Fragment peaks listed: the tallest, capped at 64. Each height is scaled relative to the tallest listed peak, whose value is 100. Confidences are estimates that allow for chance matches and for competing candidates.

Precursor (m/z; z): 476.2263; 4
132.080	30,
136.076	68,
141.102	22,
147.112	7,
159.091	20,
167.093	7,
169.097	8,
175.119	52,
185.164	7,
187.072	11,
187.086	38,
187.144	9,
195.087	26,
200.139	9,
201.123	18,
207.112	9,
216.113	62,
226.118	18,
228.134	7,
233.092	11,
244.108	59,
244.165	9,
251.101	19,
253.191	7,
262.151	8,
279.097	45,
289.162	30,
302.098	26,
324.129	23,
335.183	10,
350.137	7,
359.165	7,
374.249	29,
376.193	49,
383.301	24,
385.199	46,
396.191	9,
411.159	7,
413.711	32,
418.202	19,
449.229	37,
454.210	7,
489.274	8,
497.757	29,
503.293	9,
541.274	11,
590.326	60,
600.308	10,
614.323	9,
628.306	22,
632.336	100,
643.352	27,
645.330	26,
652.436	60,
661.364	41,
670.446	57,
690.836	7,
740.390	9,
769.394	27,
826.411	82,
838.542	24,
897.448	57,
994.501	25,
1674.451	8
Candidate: GWYDADLSPAGHEEAKR (almost certain)
Modifications: none; Formula: C83H120N24O28; Monoisotopic mass: 1900.8704 Da; Error: +3.0 ppm; Explained intensity: 63%; Protein: Phosphoglycerate mutase 1 (PGAM1, P18669); Protein positions: 24-40; Neutral mass: 1900.876 Da; Cleavage: one end was not made by the enzyme; Order not shown by the fragments: G1-W2, Y3-D4, A5-L7, A15-K16
Fragment assignments: 136.08: immonium Y, 141.10: internal PA-CO, 159.09: immonium W, 167.09: internal GH-CO, 169.10: internal PA, 175.12: y1, 187.07: internal DA, 195.09: internal GH, 200.14: internal AK, 201.12: internal LS, 216.11: a2, 226.12: internal PAG, 244.11: b2, 251.10: internal YD-CO, 279.10: internal YD, 302.10: internal DAD, 324.13: internal GHE, 350.14: internal YDA, 374.25: y3, 376.19: y6-H2O++, 385.20: y6++, 413.71: y7++, 449.23: y8++, 497.76: y9++, 503.29: y4, 541.27: y10++, 614.32: y5-H2O, 632.34: y5, 690.84: y13++, 769.39: y6, 826.41: y7, 897.45: y8, 994.50: y9

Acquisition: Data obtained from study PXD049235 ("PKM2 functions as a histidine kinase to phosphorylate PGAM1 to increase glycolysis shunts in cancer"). Sample origin: Homo sapiens. Sample conditions: strain: A549; material: cells; extract: PGAM1 immunoprecipitate, in-gel digest. The peptides come from proteins digested with trypsin. Fragmentation was carried out by HCD, with Q Exactive HF as the instrument.